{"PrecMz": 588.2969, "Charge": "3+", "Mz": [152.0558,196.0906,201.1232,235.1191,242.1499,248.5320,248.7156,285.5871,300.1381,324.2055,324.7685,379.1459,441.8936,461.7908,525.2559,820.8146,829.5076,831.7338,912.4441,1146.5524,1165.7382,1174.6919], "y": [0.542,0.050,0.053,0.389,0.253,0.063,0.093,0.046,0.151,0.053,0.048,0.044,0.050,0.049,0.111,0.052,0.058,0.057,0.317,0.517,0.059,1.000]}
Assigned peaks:
y10	1146.5524
y8	912.4441
b2	242.1499
y9^2	525.2559
Assignment: LQFLDPHSSEFSVTR
Confidence: probable
PTMs: none
Formula: C79H119N21O25
Precursor mass error: +0.2 ppm
Share of listed intensity explained: 30%
Backbone bonds with an ion: 4 of 14
Species: Caenorhabditis elegans

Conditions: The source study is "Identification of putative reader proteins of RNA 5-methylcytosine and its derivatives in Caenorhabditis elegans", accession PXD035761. Sample organism: Caenorhabditis elegans. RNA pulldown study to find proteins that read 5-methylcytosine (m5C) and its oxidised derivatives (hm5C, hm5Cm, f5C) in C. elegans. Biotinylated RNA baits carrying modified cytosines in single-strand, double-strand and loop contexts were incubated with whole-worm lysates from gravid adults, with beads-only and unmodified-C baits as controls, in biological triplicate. Sample details: material: whole worm lysate, RNA bait pulldown; time: gravid adult; medium: NGM plates with E. coli HB101. Protein cleavage by trypsin. The data come from Q Exactive. Fragment peaks have been charge-reduced to 1+ wherever their charge could be determined.